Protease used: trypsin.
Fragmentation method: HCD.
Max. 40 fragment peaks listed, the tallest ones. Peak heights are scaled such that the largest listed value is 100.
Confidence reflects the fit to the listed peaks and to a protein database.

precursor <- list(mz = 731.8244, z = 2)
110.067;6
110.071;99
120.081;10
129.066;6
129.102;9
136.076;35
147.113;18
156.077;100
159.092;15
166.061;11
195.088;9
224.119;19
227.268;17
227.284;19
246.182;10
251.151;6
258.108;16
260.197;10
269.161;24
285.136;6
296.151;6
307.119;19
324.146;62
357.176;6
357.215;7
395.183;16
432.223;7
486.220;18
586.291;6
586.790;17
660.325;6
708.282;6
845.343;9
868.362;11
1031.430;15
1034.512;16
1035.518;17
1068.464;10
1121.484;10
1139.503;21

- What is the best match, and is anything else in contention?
  #1 WHAESEQYYLH: near certain

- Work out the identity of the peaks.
  156.077 y1, 110.071 H immonium, 324.146 b2, 136.076 Y immonium, 269.161 y2, 1139.503 y9, 258.108 int. EQ, 395.183 b3, 1031.430 b8, 159.092 W immonium, 868.362 b7, 1121.484 y9-H2O, 1068.464 y8, 432.223 y3, 251.151 y2-H2O, 296.151 a2

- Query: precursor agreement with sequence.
  Taking 731.8229 as the calculated m/z, the error equals +2.0 ppm.

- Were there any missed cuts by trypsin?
  No missed sites.

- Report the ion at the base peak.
  m/z 156.077: y1, the last residue (H), charge 1+.

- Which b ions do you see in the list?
  b2, b3, b7 and b8.